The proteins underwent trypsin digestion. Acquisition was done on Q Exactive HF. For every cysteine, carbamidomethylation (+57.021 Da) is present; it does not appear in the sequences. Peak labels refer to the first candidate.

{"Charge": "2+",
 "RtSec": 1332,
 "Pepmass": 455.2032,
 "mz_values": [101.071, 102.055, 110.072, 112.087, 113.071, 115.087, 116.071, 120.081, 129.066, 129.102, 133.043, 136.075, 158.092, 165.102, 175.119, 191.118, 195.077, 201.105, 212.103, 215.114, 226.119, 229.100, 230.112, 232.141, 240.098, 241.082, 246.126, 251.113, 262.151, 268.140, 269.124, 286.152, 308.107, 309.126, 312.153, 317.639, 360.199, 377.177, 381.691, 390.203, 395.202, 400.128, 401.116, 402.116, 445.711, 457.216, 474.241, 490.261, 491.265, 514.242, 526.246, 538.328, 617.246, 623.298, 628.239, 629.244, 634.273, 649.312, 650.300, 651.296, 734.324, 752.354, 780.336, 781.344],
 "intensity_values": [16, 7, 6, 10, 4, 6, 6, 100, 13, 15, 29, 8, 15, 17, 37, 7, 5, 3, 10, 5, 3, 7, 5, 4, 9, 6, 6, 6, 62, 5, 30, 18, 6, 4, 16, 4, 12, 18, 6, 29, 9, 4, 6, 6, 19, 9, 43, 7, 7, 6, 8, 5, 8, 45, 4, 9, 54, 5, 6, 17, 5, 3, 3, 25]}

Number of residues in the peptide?
Peptide length = 8 residues.

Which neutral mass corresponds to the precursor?
The value is 908.392 Da, the product of (m/z − 1.00728) and 2.

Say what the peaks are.
a2 (101.07), R-NH3 immonium (112.09), F immonium (120.08), b2 (129.07), C(cam) immonium (133.04), y1-NH3 (158.09), y1 (175.12), y2-NH3 (286.15), internal FC (308.11), y5-NH3(2+) (309.13), y5(2+) (317.64), y3 (360.20), y4-NH3 (457.22), y4 (474.24), y5-NH3 (617.25), y5 (634.27), y6 (781.34)

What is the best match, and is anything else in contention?
GAFCNGQR
Confidence: secure
Probable co-eluting peptide: ERPMYGR [z=2] - y2 (232.14), y3 (395.20), b4 (514.24), y4 (526.25), y5 (623.30)